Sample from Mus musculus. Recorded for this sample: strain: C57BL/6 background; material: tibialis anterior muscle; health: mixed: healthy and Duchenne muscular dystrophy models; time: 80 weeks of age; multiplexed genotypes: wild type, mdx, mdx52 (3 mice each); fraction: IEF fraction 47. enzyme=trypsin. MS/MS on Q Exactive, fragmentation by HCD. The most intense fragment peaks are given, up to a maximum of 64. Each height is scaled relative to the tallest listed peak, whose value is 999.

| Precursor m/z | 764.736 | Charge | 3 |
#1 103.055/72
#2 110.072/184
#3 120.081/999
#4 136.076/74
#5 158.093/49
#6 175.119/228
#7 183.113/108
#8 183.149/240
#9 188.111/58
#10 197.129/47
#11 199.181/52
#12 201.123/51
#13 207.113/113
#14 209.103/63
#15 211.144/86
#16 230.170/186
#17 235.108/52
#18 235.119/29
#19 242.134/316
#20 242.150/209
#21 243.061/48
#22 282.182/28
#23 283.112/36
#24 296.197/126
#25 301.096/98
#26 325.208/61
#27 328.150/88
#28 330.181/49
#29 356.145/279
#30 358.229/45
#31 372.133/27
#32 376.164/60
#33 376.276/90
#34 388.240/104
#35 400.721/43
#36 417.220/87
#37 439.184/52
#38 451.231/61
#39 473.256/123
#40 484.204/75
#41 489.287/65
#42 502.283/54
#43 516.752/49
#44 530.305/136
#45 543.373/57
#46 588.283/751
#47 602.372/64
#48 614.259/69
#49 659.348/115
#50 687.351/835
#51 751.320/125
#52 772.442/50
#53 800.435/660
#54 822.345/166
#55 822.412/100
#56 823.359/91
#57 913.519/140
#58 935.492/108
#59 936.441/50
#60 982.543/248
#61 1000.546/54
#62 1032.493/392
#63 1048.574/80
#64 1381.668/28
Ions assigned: 110.072 is immonium H; 120.081 is immonium F; 158.093 is y1-NH3+; 175.119 is y1+; 183.113 is IS-H2O internal; 183.149 is LP-CO internal; 201.123 is IS internal; 207.113 is SF-CO internal; 209.103 is AH internal; 211.144 is LP internal; 230.170 is intact tag; 235.108 is SF internal; 282.182 is PLA internal; 301.096 is HM(diox) internal; 358.229 is b1+; 372.133 is AHM(diox) internal; 376.164 is y5++; 451.231 is y3+; 473.256 is b2+; 516.752 is y8++; 588.283 is b3+; 614.259 is y4+; 687.351 is b4+; 751.320 is y5+; 772.442 is a5+; 800.435 is b5+; 913.519 is b6+; 982.543 is b7-H2O+; 1000.546 is b7+; 1032.493 is y8+
Proposed peptide: (tmt)-QDDVLISFLPLAHM(diox)FER [fairly confident, 90%]
Elemental formula: C101[13C]4H163N24[15N]O30S
Matched intensity: 67%
Cleavages seen: 12 of 16
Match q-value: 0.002
From protein: Long-chain-fatty-acid--CoA ligase 6 (Acsl6, Q91WC3)
Residues: 312-328
Species: Mus musculus